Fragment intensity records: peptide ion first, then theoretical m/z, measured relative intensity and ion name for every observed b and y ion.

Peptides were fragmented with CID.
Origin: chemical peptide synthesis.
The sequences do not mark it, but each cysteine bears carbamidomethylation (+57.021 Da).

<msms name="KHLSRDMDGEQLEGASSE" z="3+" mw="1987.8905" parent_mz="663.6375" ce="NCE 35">
<mz>190.126 235.092 266.161 322.124 369.206 379.245 393.162 450.183 466.277 492.240 520.751 579.226 622.378 649.301 692.310 705.843 737.405 762.318 770.365 798.875 805.834 820.368 877.910 930.905 949.411 983.473 1006.432 1040.494 1121.459 1169.537 1252.500 1297.595 1367.527 1523.628 1539.722 1723.744</mz>
<intensity>1 105 5 100 16 8 12 99 3 53 11 103 10 43 54 341 10 28 748 217 11 39 1000 26 3 10 18 1 2 3 2 1 1 1 1 1</intensity>
<annotation>"b3++" "y2" "b2" "y3" "b6++" "b3" "y4" "y5" "b4" "b8++" "b9++" "y6" "b5" "b11++" "y7" "b12++" "b6" "y14++" "b13++" "b14++" "y15++" "y8" "b16++" "y17++" "y9" "b8" "y10" "b9" "y11" "b10" "y12" "b11" "y13" "y14" "b13" "y16"</annotation>
</msms>

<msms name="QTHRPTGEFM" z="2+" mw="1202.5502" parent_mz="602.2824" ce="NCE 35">
<mz>230.114 297.127 361.191 367.172 419.200 426.169 454.223 483.191 487.729 523.274 527.757 538.253 584.238 620.326 681.291 721.374 778.395 837.392 907.438 974.451 1054.506 1075.499</mz>
<intensity>28 203 24 66 59 28 118 30 442 151 319 747 1000 15 256 30 17 123 101 90 16 8</intensity>
<annotation>"b2" "y2" "b6++" "b3" "y7++" "y3" "b8++" "y4" "y8++" "b4" "b9++" "y9++" "y5" "b5" "y6" "b6" "b7" "y7" "b8" "y8" "b9" "y9"</annotation>
</msms>

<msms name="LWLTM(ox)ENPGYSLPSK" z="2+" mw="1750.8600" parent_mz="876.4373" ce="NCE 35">
<mz>300.171 331.198 376.203 413.255 444.282 481.751 514.302 531.314 546.272 619.790 661.338 670.314 694.377 726.856 751.398 790.380 819.895 848.451 904.423 962.494 1001.476 1058.498 1091.537 1221.561 1238.572 1308.593 1339.620 1421.677 1452.704 1518.730 1605.762</mz>
<intensity>188 586 1 63 146 2 59 344 3 38 83 83 106 496 72 140 134 1000 256 455 24 63 342 291 265 144 640 551 338 13 27</intensity>
<annotation>"b2" "y3" "y7++" "b3" "y4" "y9++" "b4" "y5" "y10++" "y11++" "b5" "y12++" "y6" "y13++" "y7" "b6" "y14++" "y8" "b7" "y9" "b8" "b9" "y10" "b10" "y11" "b11" "y12" "b12" "y13" "b13" "b14"</annotation>
</msms>

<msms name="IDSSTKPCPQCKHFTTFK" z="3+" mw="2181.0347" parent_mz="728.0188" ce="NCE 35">
<mz>229.118 248.642 294.181 316.150 322.176 365.193 390.706 395.229 403.182 445.208 493.734 496.277 504.230 598.798 632.325 643.345 647.324 701.826 770.356 775.866 780.404 839.913 843.890 889.408 894.414 908.499 933.953 944.938 986.461 1018.472 1034.983 1068.530 1114.520 1196.588 1274.550 1293.641 1402.645 1550.724</mz>
<intensity>71 33 64 40 41 22 161 58 33 20 66 145 76 90 180 292 340 334 33 1000 391 372 95 114 98 148 470 135 25 717 692 130 65 12 18 79 11 35</intensity>
<annotation>"b2" "y4++" "y2" "b3" "y5++" "b7++" "y6++" "y3" "b4" "b8++" "b9++" "y4" "b5" "y9++" "b6" "y5" "y10++" "b12++" "b13++" "y12++" "y6" "y13++" "b14++" "b8" "b15++" "y7" "y15++" "b16++" "b9" "b17++" "y17++" "y8" "b10" "y9" "b11" "y10" "b12" "y12"</annotation>
</msms>